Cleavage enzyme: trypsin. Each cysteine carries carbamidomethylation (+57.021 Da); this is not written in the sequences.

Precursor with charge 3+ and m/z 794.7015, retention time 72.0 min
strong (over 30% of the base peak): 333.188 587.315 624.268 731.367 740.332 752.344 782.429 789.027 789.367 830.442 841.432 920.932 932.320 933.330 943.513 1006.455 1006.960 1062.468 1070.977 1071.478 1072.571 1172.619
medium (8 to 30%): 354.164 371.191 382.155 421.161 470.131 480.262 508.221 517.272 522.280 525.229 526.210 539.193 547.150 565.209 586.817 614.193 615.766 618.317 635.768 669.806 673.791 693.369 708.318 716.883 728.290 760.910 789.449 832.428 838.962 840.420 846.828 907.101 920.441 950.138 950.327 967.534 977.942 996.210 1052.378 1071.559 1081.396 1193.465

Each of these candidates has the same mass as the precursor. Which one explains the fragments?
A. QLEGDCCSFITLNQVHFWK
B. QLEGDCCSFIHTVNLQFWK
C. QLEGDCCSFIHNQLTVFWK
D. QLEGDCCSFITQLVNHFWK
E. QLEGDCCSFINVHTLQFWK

Best fit: D

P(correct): 99%
Peak annotations: 333.188 = y2, 480.262 = y3, 731.367 = y5, 830.442 = y6, 943.513 = y7, 1071.559 = y8, 1172.619 = y9, 586.817 = y9^2, 716.883 = y11^2, 840.420 = y13^2, 920.441 = y14^2, 977.942 = y15^2, 1006.455 = y16^2, 1070.977 = y17^2, 371.191 = b3, 950.327 = b8, 1062.468 = y17-NH3^2, 354.164 = b3-NH3, 525.229 = b5-H2O, 526.210 = b5-NH3, 932.320 = b8-H2O, 1193.465 = b10-NH3, 789.027 = p-NH3^3, 508.221 = int(CSFI), 789.367 = p-NH3^3 13C, 933.330 = b8-H2O 13C, 1006.960 = y16^2 13C, 1071.478 = y17^2 13C